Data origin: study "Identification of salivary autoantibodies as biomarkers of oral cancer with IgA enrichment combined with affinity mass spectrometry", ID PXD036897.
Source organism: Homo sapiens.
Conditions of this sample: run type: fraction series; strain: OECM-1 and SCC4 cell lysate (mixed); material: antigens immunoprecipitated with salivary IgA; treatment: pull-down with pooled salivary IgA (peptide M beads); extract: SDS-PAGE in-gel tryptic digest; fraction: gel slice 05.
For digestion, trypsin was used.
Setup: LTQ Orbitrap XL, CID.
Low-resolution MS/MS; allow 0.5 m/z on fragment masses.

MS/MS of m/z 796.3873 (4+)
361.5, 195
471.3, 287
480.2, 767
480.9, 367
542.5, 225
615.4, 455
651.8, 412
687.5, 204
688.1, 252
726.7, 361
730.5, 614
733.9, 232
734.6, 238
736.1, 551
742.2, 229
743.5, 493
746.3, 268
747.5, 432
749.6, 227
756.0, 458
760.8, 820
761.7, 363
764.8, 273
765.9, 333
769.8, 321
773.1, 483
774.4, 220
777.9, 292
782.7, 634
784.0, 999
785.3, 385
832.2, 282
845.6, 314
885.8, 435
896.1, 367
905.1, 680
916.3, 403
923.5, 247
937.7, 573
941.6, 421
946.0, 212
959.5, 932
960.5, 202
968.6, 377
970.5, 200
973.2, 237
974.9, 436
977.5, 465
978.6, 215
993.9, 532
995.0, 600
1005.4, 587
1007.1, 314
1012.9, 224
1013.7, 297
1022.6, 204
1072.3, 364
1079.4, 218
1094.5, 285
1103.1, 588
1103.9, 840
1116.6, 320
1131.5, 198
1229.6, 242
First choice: NFPPSQDASGDLYTTSSQLTLPATQC[+71.0371]LAGK
Assignment confidence: 0.35
Neutral mass: 3181.520 Da
Assigned peaks: y7-NH3 = 774.4, y16++ = 845.6, y17++ = 896.1, y9 = 959.5, y9 iso1 = 960.5, y18++ = 977.5, b19++ = 1005.4, y10 = 1072.3, b11 = 1116.6, b12 = 1229.6